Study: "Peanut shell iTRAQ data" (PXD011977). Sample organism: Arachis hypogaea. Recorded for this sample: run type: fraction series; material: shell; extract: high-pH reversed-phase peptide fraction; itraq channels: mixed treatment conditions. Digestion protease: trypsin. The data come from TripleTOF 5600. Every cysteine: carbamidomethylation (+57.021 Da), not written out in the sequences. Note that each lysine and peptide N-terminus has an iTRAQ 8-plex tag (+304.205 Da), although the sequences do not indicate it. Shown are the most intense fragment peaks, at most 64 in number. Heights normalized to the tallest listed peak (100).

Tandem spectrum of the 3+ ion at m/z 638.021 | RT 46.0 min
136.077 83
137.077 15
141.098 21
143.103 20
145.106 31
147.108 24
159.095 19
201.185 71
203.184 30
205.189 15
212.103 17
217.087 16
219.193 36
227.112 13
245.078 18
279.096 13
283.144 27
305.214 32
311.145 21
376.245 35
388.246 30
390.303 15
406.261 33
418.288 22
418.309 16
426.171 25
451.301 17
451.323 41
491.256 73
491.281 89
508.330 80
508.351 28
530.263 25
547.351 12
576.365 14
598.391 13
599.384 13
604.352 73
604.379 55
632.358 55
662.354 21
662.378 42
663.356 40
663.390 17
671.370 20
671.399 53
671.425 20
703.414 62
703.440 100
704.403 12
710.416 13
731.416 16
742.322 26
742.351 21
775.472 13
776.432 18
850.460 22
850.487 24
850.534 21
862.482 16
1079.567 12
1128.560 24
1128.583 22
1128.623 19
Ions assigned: 136.077 is imm. Y | 376.245 is b_1 | 451.323 is y_1 | 491.281 is b_2 | 508.330 is y_2 | 576.365 is a_3 | 604.352 is b_3 | 632.358 is prec-NH3^3 | 671.399 is y_3 | 703.440 is b_4 | 850.487 is b_5 | 1128.583 is b_7
Likeliest peptide: ADIVFYDIYGK (high)
Modified residues: only the fixed ones
Bonds covered: 9 of 10
Observed mass: 1911.041 Da
Residues the ladder does not order: Y6-D7